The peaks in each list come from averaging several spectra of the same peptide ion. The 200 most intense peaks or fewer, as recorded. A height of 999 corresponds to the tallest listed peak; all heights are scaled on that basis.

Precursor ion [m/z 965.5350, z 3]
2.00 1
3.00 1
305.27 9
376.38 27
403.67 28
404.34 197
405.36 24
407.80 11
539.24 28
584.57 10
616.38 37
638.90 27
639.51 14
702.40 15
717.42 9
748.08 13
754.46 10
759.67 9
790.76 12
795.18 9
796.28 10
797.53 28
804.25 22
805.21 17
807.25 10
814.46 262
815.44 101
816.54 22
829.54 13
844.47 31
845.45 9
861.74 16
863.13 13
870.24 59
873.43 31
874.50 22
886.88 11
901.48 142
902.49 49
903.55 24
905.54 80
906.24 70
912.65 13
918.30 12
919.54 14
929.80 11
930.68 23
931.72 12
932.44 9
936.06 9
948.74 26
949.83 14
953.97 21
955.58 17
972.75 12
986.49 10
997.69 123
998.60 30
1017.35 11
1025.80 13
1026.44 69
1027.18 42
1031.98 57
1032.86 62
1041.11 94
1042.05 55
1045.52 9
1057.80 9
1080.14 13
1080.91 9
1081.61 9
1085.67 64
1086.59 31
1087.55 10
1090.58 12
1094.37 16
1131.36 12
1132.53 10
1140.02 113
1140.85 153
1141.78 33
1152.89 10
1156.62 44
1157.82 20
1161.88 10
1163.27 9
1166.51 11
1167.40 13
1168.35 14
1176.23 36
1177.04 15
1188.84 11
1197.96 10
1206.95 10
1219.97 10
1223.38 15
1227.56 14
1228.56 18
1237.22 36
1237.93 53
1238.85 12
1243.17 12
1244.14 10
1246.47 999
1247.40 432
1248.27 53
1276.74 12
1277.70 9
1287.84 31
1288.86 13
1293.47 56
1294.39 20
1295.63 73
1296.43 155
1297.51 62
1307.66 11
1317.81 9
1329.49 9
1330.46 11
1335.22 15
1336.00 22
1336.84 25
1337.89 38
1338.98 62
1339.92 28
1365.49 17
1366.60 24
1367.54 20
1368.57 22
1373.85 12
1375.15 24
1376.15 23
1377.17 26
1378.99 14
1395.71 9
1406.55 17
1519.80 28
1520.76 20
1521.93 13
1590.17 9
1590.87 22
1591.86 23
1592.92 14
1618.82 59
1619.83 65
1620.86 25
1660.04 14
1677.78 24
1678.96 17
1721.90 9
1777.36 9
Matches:
* [iTRAQ8plex]-VPDVEK[iTRAQ8plex]PSFMAIASPPSLASSR, secure, 99%
Mods: an iTRAQ 8-plex tag on the N-terminus and an iTRAQ 8-plex tag on K6
Theoretical neutral mass: 2893.5833 Da
Bond coverage: 8 of 21
Order taken from the database: P2-D3, V4-E5, P7-M10, I12-A13, P15-R22
Marked peaks:
a(1)	376.38
b(1)	404.34
b(1) 13C	405.36
b(3)	616.38
b(6)^2	638.90
y(8)-NH3	797.53
y(8)	814.46
y(8) 13C	815.44
b(5)	844.47
b(5) 13C	845.45
b(10)^2	870.24
y(9)	901.48
y(9) 13C	902.49
b(11)^2	905.54
b(13)^2	997.69
b(14)^2	1041.11
y(11)	1085.67
y(11) 13C	1086.59
y(19)^2	1140.02
y(12)	1156.62
y(12) 13C	1157.82
y(21)-H2O^2	1237.22
y(21)^2	1246.47
b(9)-NH3	1590.87
b(9)-NH3 13C	1591.86
y(16)	1618.82
y(16) 13C	1619.83

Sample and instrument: The sample originates from Arabidopsis thaliana. Precursor fragmentation: CID. Fragment masses are of low resolution, good to about 0.5 m/z.